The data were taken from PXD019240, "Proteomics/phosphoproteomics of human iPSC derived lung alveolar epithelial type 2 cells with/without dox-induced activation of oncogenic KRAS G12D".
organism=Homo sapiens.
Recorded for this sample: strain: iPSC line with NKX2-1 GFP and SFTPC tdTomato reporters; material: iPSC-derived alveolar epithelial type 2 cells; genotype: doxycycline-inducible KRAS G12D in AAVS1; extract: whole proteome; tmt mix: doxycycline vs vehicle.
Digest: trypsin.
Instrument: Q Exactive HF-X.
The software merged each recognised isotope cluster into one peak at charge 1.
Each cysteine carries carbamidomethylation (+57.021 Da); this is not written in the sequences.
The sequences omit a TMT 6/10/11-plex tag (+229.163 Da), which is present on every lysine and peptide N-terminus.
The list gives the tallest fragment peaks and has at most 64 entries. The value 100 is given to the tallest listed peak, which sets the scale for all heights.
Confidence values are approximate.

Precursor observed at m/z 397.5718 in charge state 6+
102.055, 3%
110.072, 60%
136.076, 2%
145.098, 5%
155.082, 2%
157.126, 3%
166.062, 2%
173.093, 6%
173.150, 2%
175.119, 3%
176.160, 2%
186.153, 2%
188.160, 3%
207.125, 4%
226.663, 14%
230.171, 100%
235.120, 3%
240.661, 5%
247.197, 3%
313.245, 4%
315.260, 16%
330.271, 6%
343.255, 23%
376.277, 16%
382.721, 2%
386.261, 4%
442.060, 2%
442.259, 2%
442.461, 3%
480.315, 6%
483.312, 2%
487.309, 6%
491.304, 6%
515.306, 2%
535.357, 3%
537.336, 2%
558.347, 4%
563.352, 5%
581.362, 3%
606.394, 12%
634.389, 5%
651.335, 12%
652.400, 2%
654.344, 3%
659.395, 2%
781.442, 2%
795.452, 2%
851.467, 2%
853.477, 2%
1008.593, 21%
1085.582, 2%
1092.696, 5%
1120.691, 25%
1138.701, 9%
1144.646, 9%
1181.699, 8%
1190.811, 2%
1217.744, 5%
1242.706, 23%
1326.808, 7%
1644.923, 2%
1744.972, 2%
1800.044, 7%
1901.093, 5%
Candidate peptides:
* IHTAEKPHKCDK (near certain)
Modified residues: only the fixed ones
Molecular formula: C94[13C]16H182N24[15N]4O27S
Theoretical neutral mass: 2379.3868 Da
Intensity explained: 76%
Bonds covered: 10 of 11
Protein: Zinc finger protein 664 (ZNF664, Q8N3J9)
Stretches of unproven order: P7-H8
Peak assignments: immonium E at 102.06; immonium H at 110.07; internal TA-CO at 145.10; internal TA-H2O at 155.08; internal TA at 173.09; internal PH-CO at 207.13; intact tag at 230.17; internal PH at 235.12; b2²⁺ at 240.66; a1 at 315.26; b1 at 343.26; y1 at 376.28; b2 at 480.32; internal EK at 487.31; y2 at 491.30; internal AEK at 558.35; b3-H2O at 563.35; b3 at 581.36; b4-H2O at 634.39; y3 at 651.34; b4 at 652.40; internal TAEK at 659.40; b5 at 781.44; y4 at 1008.59; b6-H2O at 1120.69; b6 at 1138.70; b7-H2O at 1217.74; y6 at 1242.71; y9 at 1800.04; y10 at 1901.09